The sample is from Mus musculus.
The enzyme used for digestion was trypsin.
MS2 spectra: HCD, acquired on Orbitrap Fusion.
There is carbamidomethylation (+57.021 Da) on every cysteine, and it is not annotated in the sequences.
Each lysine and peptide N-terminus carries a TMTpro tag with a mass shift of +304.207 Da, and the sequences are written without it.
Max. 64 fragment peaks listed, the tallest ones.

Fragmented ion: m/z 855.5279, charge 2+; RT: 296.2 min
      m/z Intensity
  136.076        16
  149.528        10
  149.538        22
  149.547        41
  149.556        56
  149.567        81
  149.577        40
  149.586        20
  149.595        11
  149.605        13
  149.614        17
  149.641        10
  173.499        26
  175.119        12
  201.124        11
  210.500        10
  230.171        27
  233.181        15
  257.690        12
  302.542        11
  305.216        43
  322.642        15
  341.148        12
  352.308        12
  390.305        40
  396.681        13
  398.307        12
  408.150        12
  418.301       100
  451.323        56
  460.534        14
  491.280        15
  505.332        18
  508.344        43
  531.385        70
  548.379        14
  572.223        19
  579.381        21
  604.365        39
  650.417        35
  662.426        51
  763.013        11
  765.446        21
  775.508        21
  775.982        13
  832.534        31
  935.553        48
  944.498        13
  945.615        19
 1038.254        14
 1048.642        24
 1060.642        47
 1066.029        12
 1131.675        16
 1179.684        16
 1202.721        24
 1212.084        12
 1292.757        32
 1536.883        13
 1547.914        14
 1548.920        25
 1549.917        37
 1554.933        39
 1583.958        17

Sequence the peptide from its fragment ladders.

Neutral mass 1709.041 Da (precursor m/z 855.5279, 2+).

The y series goes from the C-terminus, and its starting value is water plus a proton (19.018):
y1 451.323: +432.305 = K(+304.21)
y2 508.344: +57.021 = G
y3 579.381: +71.037 = A
y4 650.417: +71.036 = A
y5 765.446: +115.029 = D
y7 935.553: +170.107 = a gap that fits A + V, or G + L/I (order open)
y8 1048.642: +113.089 = L/I
y9 1179.684: +131.042 = M
y10 1292.757: +113.073 = L/I
From: last y ion; to: whole peptide (MH+); difference: 417.29 = L/I with the terminal +304.21

For the b series, read from the N-terminus and start from a proton (1.007):
b1 418.301: +417.294 = L/I with the terminal +304.21
b2 531.385: +113.084 = L/I
b3 662.426: +131.041 = M
b4 775.508: +113.082 = L/I
b5 832.534: +57.026 = G
b6 945.615: +113.081 = L/I
b7 1060.642: +115.027 = D
b8 1131.675: +71.033 = A
b9 1202.721: +71.046 = A
Step from the final b ion to the whole peptide (MH+ - H2O): 489.32 = a gap that fits G + K(+304.21) (order open)

The matching sequence is ILMLGLDAAGK, which has a calculated mass of 1709.041 Da. The mass differences alone cannot distinguish L from I.

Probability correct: 0.99
Peak assignments: {"intact tag": 305.216, "a_1": 390.305, "b_1": 418.301, "y_1": 451.323, "y_2": 508.344, "b_2": 531.385, "y_3": 579.381, "y_4": 650.417, "b_3": 662.426, "y_5": 765.446, "b_4": 775.508, "b_5": 832.534, "y_7": 935.553, "b_6": 945.615, "y_8": 1048.642, "b_7": 1060.642, "b_8": 1131.675, "y_9": 1179.684, "b_9": 1202.721, "y_10": 1292.757}